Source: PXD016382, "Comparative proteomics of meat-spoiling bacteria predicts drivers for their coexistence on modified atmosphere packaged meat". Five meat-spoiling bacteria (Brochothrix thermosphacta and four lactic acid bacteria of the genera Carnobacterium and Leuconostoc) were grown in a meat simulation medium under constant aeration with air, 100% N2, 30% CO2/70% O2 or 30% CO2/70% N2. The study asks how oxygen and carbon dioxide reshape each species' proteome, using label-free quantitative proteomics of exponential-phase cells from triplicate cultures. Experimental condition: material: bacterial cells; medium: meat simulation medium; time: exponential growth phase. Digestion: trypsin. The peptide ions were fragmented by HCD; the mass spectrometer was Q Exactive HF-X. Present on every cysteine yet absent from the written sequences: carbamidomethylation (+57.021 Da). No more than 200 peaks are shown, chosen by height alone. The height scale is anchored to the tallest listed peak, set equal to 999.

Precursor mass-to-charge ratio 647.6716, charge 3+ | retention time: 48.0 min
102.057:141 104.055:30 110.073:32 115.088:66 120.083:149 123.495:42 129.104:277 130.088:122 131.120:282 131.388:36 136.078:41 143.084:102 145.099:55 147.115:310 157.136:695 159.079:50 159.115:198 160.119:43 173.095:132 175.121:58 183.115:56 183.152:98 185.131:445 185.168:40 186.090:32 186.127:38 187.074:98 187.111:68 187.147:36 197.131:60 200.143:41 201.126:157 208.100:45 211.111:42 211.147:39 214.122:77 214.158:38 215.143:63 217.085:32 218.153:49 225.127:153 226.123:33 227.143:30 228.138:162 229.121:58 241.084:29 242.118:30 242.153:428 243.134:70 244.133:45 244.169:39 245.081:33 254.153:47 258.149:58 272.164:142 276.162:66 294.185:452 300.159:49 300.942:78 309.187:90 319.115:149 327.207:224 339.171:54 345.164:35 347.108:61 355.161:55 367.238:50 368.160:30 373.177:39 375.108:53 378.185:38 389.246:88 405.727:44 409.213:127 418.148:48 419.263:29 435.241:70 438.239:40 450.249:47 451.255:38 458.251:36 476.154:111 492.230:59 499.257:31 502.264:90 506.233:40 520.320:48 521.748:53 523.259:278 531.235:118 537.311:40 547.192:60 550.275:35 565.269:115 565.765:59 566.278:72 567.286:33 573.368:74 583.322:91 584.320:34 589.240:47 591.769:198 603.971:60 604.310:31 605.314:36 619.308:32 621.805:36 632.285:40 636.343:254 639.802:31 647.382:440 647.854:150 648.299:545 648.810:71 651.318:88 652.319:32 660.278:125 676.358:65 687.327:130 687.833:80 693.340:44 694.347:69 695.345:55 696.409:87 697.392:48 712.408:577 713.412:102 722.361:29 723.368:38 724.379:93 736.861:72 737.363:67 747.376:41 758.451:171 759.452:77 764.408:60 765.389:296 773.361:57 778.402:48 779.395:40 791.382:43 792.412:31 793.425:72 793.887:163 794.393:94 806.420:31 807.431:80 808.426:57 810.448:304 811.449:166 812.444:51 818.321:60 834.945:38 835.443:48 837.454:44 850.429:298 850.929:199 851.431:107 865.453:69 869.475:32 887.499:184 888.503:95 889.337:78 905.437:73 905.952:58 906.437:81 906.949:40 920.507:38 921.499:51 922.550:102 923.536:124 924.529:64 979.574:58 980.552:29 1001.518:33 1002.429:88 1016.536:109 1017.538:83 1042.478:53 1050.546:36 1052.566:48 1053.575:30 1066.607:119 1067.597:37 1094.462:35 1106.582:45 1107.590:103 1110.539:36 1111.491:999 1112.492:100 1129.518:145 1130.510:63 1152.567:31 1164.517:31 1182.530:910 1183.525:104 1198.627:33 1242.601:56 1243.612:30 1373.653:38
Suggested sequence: LQLNVMISHNDALNCAK
Probability correct: 0.99
Calculated mass: 1939.9608 Da; Error: +16.6 ppm; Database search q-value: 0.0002; Protein: DNA mismatch repair protein MutS (mutS, A0A1D2LYB1)
What each peak is: 104.055 [imm M]; 110.073 [imm H]; 129.104 [y1-H2O]; 130.088 [y1-NH3]; 147.115 [y1]; 200.143 [y2-H2O]; 201.126 [y2-NH3]; 214.158 [a2]; 218.153 [y2]; 225.127 [b2-NH3]; 242.153 [b2]; 300.159 [internal DAL]; 327.207 [internal LNV]; 345.164 [internal NVM]; 378.185 [y3]; 458.251 [internal LNVM]; 492.230 [y4]; 521.748 [y9^2+]; 565.269 [y10^2+]; 567.286 [y15^3+]; 605.314 [y5]; 621.805 [y11^2+]; 676.358 [y6]; 687.327 [y12^2+]; 687.833 [y12^2+ M+1]; 736.861 [y13^2+]; 737.363 [y13^2+ M+1]; 773.361 [y7-H2O]; 791.382 [y7]; 793.887 [y14^2+]; 794.393 [y14^2+ M+1]; 850.429 [y15^2+]; 850.929 [y15^2+ M+1]; 851.431 [y15^2+ M+2]; 905.437 [y8]; 905.952 [y16-NH3^2+]; 906.437 [y8 M+1]; 1042.478 [y9]; 1129.518 [y10]; 1242.601 [y11]; 1243.612 [y11 M+1]; 1373.653 [y12]